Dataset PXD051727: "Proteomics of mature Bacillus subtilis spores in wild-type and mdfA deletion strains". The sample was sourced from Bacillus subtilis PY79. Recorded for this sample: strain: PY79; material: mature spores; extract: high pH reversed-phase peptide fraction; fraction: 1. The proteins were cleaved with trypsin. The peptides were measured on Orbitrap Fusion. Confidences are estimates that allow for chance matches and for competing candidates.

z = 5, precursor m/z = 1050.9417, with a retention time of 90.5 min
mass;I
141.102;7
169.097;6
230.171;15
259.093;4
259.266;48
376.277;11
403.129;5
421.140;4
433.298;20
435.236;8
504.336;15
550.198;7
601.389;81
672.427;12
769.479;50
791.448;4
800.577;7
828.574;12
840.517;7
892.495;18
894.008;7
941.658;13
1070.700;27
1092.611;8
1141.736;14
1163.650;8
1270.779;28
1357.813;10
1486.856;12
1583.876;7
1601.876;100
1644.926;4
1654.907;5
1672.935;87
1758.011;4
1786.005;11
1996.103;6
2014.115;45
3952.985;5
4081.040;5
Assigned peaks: internal AP-CO (141.10), internal AP (169.10), whole tag (230.17), internal EE (259.09), y1 (376.28), y2 (433.30), y3 (504.34), y4 (601.39), y5 (672.43), y6 (769.48), a3 (800.58), b3 (828.57), y7 (840.52), b4 (941.66), b5 (1070.70), b6 (1141.74), b7 (1270.78), b8 (1357.81), b9 (1486.86), b10-H2O (1583.88), b10 (1601.88), a11 (1644.93), b11-H2O (1654.91), b11 (1672.94), a12 (1758.01), b12 (1786.01), b14-H2O (1996.10), b14 (2014.12), b28 (3952.99)
Peptide: [TMT6plex]-K[TMT6plex]QLLEAESEDAIIDIINQHDK[TMT6plex]DDDEEEEEEEAAPAPAGK[TMT6plex] [0.90]
Modifications: a TMT 6/10/11-plex tag on the N-terminus, a TMT 6/10/11-plex tag on K1, a TMT 6/10/11-plex tag on K21 and a TMT 6/10/11-plex tag on K39 | Chemical formula: C213[13C]16H365N51[15N]4O84 | Precursor error: +6.1 ppm | Organism: Bacillus subtilis | Order not shown by the fragments: K1-L3, I13-D14, I15-E28, E29-A32